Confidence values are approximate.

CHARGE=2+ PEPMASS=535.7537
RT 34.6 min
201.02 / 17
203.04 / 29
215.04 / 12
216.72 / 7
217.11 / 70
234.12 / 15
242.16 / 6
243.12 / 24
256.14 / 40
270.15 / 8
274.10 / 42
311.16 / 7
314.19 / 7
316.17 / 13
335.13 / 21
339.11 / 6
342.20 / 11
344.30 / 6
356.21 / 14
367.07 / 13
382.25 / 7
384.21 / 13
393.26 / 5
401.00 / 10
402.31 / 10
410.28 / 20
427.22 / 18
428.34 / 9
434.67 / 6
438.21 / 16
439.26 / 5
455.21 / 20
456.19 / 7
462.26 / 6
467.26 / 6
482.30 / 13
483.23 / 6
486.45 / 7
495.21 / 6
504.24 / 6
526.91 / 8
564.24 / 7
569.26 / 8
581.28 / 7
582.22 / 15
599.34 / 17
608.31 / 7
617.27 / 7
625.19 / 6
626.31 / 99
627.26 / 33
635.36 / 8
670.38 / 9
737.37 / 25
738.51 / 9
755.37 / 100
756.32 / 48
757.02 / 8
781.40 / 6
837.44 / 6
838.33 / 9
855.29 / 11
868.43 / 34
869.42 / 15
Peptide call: SDIEGSFTSK
Probability: 0.99
Modified residues: none
Theoretical neutral mass: 1069.4928 Da
Precursor mass error: +0.1 ppm
Explained intensity: 54%
Backbone bonds with an ion: 7 of 9
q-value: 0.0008
Observed mass: 1069.493 Da
Specificity: one end was not made by the enzyme
Order not shown by the fragments: S1-D2, S9-K10
Fragment ions: 234.12 is y2; 335.13 is y3; 482.30 is y4; 569.26 is y5; 626.31 is y6; 755.37 is y7; 868.43 is y8; 203.04 is b2; 316.17 is b3; 837.44 is b8; 217.11 is y2-NH3; 608.31 is y6-H2O; 737.37 is y7-H2O; 427.22 is b4-H2O; 526.91 is precursor-H2O^2; 627.26 is y6 M+1; 738.51 is y7-H2O M+1; 756.32 is y7 M+1; 869.42 is y8 M+1

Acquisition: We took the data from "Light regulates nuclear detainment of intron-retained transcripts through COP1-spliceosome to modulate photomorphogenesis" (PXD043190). Origin (species): Arabidopsis thaliana. The sample: genotype: DCS5 overexpression (YFP tag); treatment: immunoprecipitation bait DCS5 (YFP tag). Protease used: trypsin. Instrument: Orbitrap Fusion (fragmentation by HCD). Expect fragment mass errors of up to 0.5 m/z.